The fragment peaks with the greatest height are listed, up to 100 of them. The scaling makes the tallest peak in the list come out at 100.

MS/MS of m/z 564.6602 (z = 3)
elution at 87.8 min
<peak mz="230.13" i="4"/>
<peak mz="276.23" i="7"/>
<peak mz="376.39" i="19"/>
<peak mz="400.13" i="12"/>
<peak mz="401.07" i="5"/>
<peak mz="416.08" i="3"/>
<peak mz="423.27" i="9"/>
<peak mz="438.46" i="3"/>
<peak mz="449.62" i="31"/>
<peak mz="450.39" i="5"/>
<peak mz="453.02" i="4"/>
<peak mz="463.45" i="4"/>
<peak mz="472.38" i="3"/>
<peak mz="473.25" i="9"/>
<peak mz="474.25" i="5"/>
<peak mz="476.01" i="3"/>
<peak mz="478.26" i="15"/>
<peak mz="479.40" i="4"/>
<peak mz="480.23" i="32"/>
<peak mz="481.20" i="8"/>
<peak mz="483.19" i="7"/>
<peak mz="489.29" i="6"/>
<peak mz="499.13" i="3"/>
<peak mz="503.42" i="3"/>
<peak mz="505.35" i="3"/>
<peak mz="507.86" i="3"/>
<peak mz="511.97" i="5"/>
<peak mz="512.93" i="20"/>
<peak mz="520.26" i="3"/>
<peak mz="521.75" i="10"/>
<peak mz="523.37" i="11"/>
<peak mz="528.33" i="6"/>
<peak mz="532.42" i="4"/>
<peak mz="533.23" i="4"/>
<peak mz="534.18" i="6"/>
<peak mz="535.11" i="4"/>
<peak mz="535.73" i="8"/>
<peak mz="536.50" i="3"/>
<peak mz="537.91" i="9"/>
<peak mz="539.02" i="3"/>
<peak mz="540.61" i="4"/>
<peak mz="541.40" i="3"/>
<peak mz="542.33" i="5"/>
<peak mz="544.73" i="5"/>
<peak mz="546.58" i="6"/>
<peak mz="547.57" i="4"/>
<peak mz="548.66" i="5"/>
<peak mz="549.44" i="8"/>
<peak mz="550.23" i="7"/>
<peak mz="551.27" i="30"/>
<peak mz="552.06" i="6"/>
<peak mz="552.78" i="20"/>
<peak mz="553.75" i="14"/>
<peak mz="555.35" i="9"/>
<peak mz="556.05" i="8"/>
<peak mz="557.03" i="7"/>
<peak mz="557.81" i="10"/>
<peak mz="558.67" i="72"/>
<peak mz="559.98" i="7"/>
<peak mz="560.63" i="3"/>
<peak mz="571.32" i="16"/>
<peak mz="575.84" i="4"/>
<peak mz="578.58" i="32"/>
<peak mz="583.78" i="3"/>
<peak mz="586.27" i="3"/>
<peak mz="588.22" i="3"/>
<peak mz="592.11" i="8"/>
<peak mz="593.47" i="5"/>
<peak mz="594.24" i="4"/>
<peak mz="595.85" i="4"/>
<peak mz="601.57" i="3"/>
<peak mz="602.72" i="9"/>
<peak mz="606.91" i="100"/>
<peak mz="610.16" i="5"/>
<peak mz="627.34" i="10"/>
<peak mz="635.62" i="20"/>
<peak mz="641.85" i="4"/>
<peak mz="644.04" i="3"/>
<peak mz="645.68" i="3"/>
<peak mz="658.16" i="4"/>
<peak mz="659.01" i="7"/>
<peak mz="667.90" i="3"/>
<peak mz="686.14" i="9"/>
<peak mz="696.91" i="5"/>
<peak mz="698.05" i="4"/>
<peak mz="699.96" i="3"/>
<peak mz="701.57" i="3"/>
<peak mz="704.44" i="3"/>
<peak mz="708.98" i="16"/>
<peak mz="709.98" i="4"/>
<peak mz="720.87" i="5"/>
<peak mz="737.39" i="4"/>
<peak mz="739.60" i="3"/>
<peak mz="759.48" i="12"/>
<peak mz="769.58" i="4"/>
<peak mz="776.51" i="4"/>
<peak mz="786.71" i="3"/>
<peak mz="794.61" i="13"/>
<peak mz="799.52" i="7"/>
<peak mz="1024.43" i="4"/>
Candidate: [+229.1629]-GGGSVVIVGSVAGFTR, probability 99%
Modifications: a TMT 6/10/11-plex tag on the N-terminus
Precursor mass error: +1.1 ppm
Taxon: Mus musculus
Observed mass: 1690.959 Da
Fragment matches:
423.27,y3+ +FTR
480.23,y4+ +G
551.27,y5+ +A
737.39,y7+ +SV
602.72,y12++
799.52,b7+
449.62,b8++ +V
478.26,b9++ +G
521.75,b10++ +S
571.32,b11++ +V
606.91,b12++ +A
635.62,b13++ +G
708.98,b14++ +F
759.48,b15++ +T
512.93,b10-H2O++
558.67,precursor-H2O+++
481.20,y4+ iso1

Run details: Species in the dataset: Homo sapiens and Mus musculus. The study asks how loss or mutation of the proteasome shuttle UBQLN2, linked to familial ALS/FTD, changes the proteome of mouse neural tissue. This dataset is one TMT10-plex of hippocampus from Ubqln2 knockout and wild-type littermate male mice. It was split into 12 high-pH reversed-phase fractions, each analysed by SPS-MS3. Urea lysis, reduction/alkylation, methanol-chloroform precipitation, LysC/trypsin digestion, TMT10-plex labelling, basic-pH reversed-phase fractionation (12 fractions), nanoLC C18 with SPS-MS3 on an Orbitrap Fusion. Experimental condition: material: hippocampus; tmt channels: Ubqln2 knockout and wild type littermates mixed; method: TMT10-plex SPS-MS3, Orbitrap Fusion; fraction: 1. For digestion, trypsin was used. MS2 fragmentation method: CID. The fragment scans are low resolution (about ±0.5 m/z).